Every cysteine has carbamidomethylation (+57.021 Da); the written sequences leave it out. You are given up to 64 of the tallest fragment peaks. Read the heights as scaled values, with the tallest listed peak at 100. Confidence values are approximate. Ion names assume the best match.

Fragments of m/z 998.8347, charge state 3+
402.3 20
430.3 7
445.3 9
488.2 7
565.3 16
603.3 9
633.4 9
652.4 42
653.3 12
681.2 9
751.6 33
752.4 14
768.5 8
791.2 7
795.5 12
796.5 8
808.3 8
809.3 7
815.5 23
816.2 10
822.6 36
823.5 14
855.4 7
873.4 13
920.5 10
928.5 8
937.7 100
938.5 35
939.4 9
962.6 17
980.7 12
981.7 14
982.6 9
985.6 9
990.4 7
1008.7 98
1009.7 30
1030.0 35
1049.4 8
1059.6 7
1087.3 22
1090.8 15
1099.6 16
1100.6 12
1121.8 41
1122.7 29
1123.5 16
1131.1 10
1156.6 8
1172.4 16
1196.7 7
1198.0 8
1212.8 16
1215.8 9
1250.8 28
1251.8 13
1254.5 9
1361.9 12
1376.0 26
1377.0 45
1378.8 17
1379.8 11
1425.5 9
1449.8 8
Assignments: 402.3 = y(4) | 565.3 = y(5) | 652.4 = y(6) | 751.6 = y(7) | 822.6 = y(8) | 1008.7 = y(10) | 1121.8 = y(11) | 1250.8 = y(12) | 1378.8 = y(13) | 1449.8 = y(14) | 1090.8 = y(22)^2 | 1254.5 = y(25)^2 | 603.3 = b(5) | 815.5 = b(7) | 962.6 = b(8) | 1099.6 = b(9) | 1156.6 = b(10) | 1030.0 = b(20)^2 | 1087.3 = b(21)^2 | 1172.4 = b(23)^2 | 1215.8 = b(24)^2 | 1131.1 = y(23)-18^2 | 928.5 = b(18)-18^2 | 937.7 = y(9) or b(18)^2 | 653.3 = y(6) 13C | 752.4 = y(7) 13C | 823.5 = y(8) 13C | 1009.7 = y(10) 13C | 1100.6 = b(9) 13C | 1251.8 = y(12) 13C | 1379.8 = y(13) 13C
Candidate: DKPFDLVFHGGSGSTAQEIADAVSYGVVK
Estimated probability: 99%
Monoisotopic mass: 2993.4771 Da
Error: +1.7 ppm
Bonds covered: 17 of 28
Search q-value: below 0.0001
Measured neutral mass: 2993.482 Da
Residues the ladder does not order: D1-F4, L6-V7, G11-T15, G26-K29

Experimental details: Organism(s): Cutibacterium granulosum DSM 20700. The proteins had been digested by trypsin. Acquisition: CID on Orbitrap Fusion Lumos. MS2 resolution: low (0.5 m/z tolerance).